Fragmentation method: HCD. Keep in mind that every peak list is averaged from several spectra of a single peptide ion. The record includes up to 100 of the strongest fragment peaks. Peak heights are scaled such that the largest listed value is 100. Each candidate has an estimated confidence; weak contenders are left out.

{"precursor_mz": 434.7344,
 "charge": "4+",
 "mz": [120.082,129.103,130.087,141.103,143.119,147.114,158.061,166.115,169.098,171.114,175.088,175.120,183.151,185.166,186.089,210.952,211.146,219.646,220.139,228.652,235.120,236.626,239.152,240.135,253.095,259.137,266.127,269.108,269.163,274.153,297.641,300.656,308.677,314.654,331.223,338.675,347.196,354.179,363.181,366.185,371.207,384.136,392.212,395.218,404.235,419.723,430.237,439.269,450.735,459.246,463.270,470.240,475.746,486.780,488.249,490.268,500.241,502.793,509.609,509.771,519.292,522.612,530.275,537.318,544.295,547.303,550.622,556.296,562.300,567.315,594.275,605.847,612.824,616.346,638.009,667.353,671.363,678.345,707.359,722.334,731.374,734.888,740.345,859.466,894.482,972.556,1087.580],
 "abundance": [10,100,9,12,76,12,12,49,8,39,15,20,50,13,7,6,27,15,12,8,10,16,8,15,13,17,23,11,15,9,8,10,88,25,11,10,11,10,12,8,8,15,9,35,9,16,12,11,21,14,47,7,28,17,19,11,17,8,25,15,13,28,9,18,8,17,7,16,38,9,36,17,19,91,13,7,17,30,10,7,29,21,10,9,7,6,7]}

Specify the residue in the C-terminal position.
K (lysine).

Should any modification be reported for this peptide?
No reportable modification.

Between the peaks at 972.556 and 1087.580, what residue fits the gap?
The spacing of 115.024 matches aspartate (D), whose residue mass is 115.027.

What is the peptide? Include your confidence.
VAPLMHDIKDPSREK 99%

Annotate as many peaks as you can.
ion	m/z
y1-18	129.103
y1-17	130.087
a2	143.119
y1	147.114
b2	171.114
y5(2+)	308.677
internal HDI	366.185
internal MHD	384.136
y13(4+)	392.212
y7(2+)	430.237
internal PSRE	470.240
y8(2+)	486.780
y4	519.292
y13(3+)	522.612
y9(2+)	544.295
internal PLMHD	594.275
y10(2+)	612.824
y5	616.346
y11(2+)	678.345
internal PLMHDI	707.359
y6	731.374
y12(2+)	734.888
y7	859.466
y8	972.556
y9	1087.580